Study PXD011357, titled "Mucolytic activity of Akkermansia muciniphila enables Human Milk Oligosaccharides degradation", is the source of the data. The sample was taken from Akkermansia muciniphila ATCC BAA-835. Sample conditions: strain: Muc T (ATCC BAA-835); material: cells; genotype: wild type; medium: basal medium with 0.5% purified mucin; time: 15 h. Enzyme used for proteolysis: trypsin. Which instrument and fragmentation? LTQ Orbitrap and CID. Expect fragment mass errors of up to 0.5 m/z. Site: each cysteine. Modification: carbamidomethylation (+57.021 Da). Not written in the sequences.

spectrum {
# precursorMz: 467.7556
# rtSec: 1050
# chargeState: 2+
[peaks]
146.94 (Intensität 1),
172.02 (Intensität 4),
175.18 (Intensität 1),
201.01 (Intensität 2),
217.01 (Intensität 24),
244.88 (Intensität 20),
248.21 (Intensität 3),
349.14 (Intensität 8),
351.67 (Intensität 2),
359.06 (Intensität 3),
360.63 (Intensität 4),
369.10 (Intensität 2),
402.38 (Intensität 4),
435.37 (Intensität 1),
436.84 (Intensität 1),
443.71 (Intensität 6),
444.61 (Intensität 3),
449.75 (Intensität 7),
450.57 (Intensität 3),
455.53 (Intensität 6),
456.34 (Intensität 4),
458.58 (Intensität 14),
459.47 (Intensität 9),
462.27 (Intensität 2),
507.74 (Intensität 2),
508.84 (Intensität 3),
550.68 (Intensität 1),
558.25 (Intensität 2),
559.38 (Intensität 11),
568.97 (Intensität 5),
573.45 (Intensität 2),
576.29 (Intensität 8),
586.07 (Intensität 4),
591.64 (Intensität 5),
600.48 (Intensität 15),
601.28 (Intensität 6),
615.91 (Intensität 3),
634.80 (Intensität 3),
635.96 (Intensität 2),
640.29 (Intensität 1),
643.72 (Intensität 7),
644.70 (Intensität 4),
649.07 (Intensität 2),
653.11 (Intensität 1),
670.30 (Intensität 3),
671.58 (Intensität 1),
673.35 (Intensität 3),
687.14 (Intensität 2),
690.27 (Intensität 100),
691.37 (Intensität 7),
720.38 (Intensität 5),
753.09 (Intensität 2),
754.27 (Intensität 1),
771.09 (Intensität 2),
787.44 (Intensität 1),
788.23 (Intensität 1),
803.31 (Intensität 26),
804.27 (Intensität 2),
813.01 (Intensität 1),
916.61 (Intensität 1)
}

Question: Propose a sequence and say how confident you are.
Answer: MLNNLTTK (99%)

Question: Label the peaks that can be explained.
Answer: 217.01: a2, 244.88: b2, 248.21: y2, 349.14: y3, 359.06: b3, 458.58: parent-H2O 2+, 559.38: y5-NH3, 576.29: y5, 586.07: b5, 670.30: b6-NH3, 673.35: y6-NH3, 687.14: b6, 690.27: y6, 691.37: y6 M+1, 803.31: y7, 804.27: y7 M+1